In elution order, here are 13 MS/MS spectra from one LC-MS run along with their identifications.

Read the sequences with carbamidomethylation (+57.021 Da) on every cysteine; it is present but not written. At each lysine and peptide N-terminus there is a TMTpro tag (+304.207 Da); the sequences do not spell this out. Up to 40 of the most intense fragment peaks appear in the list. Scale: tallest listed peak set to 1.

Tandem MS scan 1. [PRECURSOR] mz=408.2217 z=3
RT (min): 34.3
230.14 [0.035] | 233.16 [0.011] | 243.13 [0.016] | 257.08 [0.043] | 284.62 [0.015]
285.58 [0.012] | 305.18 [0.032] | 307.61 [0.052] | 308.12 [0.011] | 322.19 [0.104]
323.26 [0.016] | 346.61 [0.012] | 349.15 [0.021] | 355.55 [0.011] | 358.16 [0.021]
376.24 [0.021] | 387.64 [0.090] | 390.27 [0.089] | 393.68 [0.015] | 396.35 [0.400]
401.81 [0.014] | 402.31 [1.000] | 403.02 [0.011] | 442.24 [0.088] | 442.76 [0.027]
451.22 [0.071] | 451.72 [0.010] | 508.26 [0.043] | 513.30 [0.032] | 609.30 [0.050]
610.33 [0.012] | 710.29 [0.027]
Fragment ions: 322.19: y2, 508.26: y4, 609.30: y5, 710.29: y6, 376.24: b1, 513.30: b2, 257.08: b2++, 307.61: b3++, 358.16: b4++, 349.15: b4-H2O++, 442.24: b6-H2O++, 402.31: p-H2O+++, 610.33: y5 13C
Putative peptide: AHTTGEFR
Probability: 99%

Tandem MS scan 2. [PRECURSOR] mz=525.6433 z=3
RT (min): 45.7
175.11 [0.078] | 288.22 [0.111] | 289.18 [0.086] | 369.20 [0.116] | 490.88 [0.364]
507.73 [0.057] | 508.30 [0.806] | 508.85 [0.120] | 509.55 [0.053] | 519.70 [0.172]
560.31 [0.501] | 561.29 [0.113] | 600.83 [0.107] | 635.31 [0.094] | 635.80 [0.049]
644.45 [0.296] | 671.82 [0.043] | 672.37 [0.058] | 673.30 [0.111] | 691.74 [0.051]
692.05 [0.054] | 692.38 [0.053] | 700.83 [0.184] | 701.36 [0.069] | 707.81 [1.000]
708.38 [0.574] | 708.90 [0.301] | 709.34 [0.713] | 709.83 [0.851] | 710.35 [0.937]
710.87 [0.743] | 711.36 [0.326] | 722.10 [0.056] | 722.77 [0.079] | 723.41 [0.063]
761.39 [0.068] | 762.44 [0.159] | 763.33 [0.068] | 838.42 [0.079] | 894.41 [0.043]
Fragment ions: 175.11: y1, 288.22: y2, 560.31: y6, 838.42: y8, 369.20: b1++, 508.30: b3++, 600.83: b6++, 644.45: b7++, 700.83: b8++, 635.31: b7-H2O++, 692.05: b8-H2O++, 709.34: a1, 519.70: p-H2O+++, 561.29: y6 13C
Putative peptide: KYDGGASIR
Probability: 98%

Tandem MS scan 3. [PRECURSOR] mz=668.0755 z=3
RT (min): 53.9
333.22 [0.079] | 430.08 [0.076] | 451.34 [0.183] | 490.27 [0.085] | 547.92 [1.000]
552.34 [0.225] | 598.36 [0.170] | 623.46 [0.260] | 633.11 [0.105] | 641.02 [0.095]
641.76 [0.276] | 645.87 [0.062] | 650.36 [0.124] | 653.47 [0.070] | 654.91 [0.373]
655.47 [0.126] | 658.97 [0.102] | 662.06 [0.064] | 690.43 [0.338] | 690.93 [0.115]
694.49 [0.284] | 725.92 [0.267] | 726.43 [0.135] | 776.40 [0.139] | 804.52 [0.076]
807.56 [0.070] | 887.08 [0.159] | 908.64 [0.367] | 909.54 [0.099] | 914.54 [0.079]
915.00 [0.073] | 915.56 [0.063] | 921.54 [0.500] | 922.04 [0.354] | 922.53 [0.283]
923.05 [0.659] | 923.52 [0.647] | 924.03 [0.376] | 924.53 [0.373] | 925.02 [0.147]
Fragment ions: 451.34: y1, 552.34: y2, 623.46: y3, 694.49: y4, 807.56: y5, 490.27: b4++, 598.36: b6++, 654.91: b7++, 690.43: b8++, 725.92: b9++, 776.40: b10++, 645.87: b7-H2O++, 547.92: y8++ or b5++, 908.64: y6 or b3
Putative peptide: GNKADTLAATK
Probability: 99%

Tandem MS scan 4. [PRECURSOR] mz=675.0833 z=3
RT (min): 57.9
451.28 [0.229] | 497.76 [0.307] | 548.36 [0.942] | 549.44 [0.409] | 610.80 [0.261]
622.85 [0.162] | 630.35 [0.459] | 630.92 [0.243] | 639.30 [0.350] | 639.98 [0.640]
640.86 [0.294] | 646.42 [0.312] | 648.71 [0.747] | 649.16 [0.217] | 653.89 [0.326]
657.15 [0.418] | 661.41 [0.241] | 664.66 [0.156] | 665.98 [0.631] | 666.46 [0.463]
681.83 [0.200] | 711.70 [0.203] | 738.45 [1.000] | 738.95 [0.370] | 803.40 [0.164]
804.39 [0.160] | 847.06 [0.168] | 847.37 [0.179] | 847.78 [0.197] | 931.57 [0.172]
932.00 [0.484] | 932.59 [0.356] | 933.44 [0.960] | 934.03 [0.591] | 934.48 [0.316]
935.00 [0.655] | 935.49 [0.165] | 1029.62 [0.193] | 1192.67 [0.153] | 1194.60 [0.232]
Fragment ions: 451.28: y1, 548.36: y2, 661.41: y3, 803.40: y5, 932.59: y6, 1029.62: y7, 497.76: b4++, 610.80: b6++, 646.42: b7++, 681.83: b8++, 738.45: b9++, 549.44: y2 13C
Putative peptide: AEGKPEAALPK
Probability: 99%

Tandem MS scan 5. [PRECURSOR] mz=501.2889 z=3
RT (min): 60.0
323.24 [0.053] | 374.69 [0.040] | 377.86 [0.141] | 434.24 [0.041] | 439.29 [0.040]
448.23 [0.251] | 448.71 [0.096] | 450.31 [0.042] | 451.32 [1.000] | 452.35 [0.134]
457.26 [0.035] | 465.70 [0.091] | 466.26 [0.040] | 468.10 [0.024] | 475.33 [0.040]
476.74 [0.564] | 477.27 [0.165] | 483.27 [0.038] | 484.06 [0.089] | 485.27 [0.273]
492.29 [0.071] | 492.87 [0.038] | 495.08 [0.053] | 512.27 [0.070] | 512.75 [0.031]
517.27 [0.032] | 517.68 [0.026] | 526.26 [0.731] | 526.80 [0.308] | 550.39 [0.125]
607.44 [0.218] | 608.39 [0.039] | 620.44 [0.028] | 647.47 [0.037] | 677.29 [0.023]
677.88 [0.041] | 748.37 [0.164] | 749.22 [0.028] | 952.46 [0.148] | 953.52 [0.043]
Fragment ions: 451.32: y1, 550.39: y2, 607.44: y3, 377.86: y4++, 620.44: b3, 748.37: b4, 374.69: b4++, 448.23: b5++, 952.46: b6, 476.74: b6++, 526.26: b7++, 439.29: b5-H2O++, 517.27: b7-H2O++, 452.35: y1 13C, 608.39: y3 13C, 749.22: b4 13C, 953.52: b6 13C
Putative peptide: EADQFGVK
Probability: 99%

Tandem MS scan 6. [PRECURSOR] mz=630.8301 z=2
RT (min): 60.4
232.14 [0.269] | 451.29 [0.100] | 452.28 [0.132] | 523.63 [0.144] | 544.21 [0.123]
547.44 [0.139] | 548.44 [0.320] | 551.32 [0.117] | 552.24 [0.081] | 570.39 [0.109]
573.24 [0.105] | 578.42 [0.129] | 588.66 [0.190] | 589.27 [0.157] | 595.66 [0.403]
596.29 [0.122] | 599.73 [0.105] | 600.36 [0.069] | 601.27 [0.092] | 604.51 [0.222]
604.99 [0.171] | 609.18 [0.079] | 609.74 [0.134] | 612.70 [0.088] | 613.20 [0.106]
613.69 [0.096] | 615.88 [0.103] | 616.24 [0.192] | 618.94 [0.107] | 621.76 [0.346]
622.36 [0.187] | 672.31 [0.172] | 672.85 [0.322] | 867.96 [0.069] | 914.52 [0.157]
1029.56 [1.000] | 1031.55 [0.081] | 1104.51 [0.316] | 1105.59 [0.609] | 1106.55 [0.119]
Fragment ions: 232.14: y2, 452.28: b1, 551.32: b2, 622.36: b3, 914.52: b5, 1029.56: b6, 604.51: b3-H2O, 621.76: p-H2O++
Putative peptide: FVAYEDGR
Probability: 99%

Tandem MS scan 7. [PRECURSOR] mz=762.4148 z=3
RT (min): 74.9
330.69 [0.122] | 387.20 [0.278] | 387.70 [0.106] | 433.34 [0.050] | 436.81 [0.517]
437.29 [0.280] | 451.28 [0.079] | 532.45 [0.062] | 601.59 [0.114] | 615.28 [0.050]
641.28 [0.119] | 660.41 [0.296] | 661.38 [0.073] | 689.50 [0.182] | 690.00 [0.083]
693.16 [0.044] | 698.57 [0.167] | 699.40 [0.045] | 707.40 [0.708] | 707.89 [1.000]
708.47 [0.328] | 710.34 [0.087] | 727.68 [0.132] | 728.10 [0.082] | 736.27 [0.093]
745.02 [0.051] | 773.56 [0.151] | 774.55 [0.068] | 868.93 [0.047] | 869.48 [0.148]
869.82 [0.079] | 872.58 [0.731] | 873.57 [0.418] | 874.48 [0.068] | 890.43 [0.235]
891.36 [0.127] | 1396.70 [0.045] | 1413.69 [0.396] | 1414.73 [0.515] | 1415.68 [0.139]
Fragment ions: 890.43: y8, 601.59: y11++, 1413.69: y13, 707.40: y13++, 433.34: b2, 532.45: b3, 660.41: b4, 330.69: b4++, 773.56: b5, 387.20: b5++, 872.58: b6, 436.81: b6++, 1396.70: y13-NH3, 689.50: b11-H2O++, 698.57: b11++ or y13-H2O++, 661.38: b4 13C, 774.55: b5 13C, 873.57: b6 13C, 891.36: y8 13C
Putative peptide: AGVQLVPDPTIPTEETGTR
Probability: 90%

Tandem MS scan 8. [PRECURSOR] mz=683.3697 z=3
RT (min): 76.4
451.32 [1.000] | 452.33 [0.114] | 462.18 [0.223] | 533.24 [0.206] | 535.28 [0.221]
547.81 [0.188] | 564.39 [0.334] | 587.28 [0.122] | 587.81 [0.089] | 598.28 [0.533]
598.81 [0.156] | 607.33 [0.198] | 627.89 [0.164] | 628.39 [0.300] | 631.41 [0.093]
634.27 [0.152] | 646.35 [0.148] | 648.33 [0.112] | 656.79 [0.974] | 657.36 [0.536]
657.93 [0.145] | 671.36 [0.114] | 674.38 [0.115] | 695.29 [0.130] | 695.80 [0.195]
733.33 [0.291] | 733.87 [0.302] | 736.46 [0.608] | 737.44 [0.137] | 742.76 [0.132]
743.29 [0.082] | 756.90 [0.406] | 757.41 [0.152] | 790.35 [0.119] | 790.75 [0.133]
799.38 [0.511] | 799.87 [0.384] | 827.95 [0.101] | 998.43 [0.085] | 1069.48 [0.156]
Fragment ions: 451.32: y1, 564.39: y2, 736.46: y4, 998.43: b6, 1069.48: b7, 535.28: b7++, 607.33: b9++, 656.79: b10++, 742.76: b12++, 799.38: b13++, 733.87: b12-H2O++, 598.28: a3 or b9-H2O++, 452.33: y1 13C, 737.44: y4 13C
Putative peptide: YGTWDAASGVGDLK
Probability: 90%

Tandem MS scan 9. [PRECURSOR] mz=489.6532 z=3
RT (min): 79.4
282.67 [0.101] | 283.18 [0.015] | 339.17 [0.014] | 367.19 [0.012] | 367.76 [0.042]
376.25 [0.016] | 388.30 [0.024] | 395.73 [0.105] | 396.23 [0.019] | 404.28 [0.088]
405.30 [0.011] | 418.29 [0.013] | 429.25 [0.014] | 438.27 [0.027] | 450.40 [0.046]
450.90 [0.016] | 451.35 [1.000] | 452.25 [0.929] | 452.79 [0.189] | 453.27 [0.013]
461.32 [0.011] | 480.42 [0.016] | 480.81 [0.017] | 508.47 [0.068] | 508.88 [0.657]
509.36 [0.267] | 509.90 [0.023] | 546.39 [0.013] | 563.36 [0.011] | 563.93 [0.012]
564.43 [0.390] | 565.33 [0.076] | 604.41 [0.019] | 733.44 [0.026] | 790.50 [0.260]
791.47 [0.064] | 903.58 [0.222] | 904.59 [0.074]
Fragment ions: 451.35: y1, 564.43: y2, 282.67: y2++, 404.28: b1, 733.44: b4, 790.50: b5, 395.73: b5++, 903.58: b6, 508.88: b7++, 405.30: b1 13C, 565.33: y2 13C, 791.47: b5 13C, 904.59: b6 13C
Putative peptide: VTVEGLIK
Probability: 99%

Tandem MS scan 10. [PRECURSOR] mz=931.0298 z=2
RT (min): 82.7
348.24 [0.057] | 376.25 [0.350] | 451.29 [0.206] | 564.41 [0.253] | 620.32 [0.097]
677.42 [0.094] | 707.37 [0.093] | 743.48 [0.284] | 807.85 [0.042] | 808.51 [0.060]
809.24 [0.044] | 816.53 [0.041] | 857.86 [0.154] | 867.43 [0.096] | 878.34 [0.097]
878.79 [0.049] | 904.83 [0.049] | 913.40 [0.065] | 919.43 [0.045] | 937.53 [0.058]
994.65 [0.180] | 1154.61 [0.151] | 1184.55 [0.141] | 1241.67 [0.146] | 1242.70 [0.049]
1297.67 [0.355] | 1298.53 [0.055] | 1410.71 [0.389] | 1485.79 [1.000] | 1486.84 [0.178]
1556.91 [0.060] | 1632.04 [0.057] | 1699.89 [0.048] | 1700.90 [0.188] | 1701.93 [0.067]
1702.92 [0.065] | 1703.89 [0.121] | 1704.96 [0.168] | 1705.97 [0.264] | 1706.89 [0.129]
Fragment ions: 451.29: y1, 564.41: y2, 677.42: y3, 937.53: y5, 994.65: y6, 1154.61: y7, 1241.67: y8, 1485.79: y10, 743.48: y10++, 376.25: b1, 620.32: b3, 707.37: b4, 867.43: b5, 1184.55: b8, 1297.67: b9, 1410.71: b10, 348.24: a1, 1242.70: y8 13C, 1298.53: b9 13C, 1486.84: y10 13C
Putative peptide: APFSCGPYILK
Probability: 99%

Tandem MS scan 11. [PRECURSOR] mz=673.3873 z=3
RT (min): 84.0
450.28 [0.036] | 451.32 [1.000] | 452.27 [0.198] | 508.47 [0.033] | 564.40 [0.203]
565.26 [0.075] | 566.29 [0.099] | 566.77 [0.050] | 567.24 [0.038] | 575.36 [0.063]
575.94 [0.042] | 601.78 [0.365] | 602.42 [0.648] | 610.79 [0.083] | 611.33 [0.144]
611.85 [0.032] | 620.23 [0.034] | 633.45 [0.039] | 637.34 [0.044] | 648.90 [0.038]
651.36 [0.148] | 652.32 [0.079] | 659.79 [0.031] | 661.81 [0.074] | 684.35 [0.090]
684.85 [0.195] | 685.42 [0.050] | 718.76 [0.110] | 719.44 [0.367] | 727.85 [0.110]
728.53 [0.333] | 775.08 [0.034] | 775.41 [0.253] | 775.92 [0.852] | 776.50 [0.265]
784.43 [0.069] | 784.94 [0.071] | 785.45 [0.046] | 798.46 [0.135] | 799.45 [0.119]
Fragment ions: 451.32: y1, 564.40: y2, 651.36: y3, 798.46: y4, 575.36: b8++, 611.33: b9++, 684.85: b10++, 784.43: b12++, 566.29: b8-H2O++, 601.78: b9-H2O++, 775.41: b12-H2O++, 727.85: b11++ or y11++, 452.27: y1 13C
Putative peptide: IM[+15.9949]SPVEATAFSLK
Probability: 99%

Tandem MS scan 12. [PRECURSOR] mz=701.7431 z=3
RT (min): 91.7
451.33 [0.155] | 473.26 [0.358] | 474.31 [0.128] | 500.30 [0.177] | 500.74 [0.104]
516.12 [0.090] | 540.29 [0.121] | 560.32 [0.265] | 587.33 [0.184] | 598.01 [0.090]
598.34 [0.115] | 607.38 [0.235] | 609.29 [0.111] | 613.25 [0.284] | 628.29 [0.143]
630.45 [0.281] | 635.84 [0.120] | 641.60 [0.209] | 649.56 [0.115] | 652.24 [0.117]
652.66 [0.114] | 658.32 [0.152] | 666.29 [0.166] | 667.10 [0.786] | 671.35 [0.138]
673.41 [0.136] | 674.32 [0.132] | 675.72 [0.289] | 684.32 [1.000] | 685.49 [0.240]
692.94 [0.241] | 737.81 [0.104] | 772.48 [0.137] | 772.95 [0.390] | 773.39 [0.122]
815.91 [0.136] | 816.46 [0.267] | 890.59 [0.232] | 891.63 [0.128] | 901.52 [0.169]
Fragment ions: 473.26: y4, 560.32: y5, 673.41: y6, 607.38: y11++, 630.45: b3, 890.59: b5, 772.95: b11++, 815.91: b12++, 474.31: y4 13C, 891.63: b5 13C
Putative peptide: ILVPYPVESQLSGIQR
Probability: 90%

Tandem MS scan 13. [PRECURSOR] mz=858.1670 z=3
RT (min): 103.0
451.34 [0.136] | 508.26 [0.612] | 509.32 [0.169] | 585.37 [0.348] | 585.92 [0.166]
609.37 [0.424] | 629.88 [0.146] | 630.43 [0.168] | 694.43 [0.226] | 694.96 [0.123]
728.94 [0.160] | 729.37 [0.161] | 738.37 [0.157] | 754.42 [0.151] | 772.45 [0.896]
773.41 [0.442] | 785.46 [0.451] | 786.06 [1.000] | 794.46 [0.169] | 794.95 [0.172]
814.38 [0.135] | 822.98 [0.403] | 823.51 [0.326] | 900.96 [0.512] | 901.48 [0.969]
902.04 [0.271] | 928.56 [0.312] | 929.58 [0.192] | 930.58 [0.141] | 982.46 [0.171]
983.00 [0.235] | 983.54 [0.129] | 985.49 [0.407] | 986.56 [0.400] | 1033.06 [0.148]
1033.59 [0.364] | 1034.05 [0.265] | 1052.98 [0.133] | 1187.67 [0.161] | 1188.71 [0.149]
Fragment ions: 451.34: y1, 508.26: y2, 609.37: y3, 772.45: y4, 928.56: y6, 985.49: y7, 1187.67: b10, 629.88: b11++, 694.43: b12++, 738.37: b13++, 794.95: b14++, 822.98: b15++, 901.48: b17++, 983.00: b18++, 1033.06: b19++, 754.42: y4-H2O, 585.37: b10-H2O++, 728.94: b13-H2O++, 785.46: b14-H2O++, 509.32: y2 13C, 773.41: y4 13C, 929.58: y6 13C, 1188.71: b10 13C
Putative peptide: LGLTGALGTVAESIGGVYTGK
Probability: 90%

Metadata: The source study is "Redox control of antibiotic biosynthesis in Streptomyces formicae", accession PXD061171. The sample comes from Streptomyces formicae. Experimental condition: material: whole-cell biomass; medium: SFM agar; time: 5 days growth. The digesting enzyme was trypsin. Note that the data were acquired on Orbitrap Eclipse with CID fragmentation. Fragment masses are of low resolution, good to about 0.5 m/z.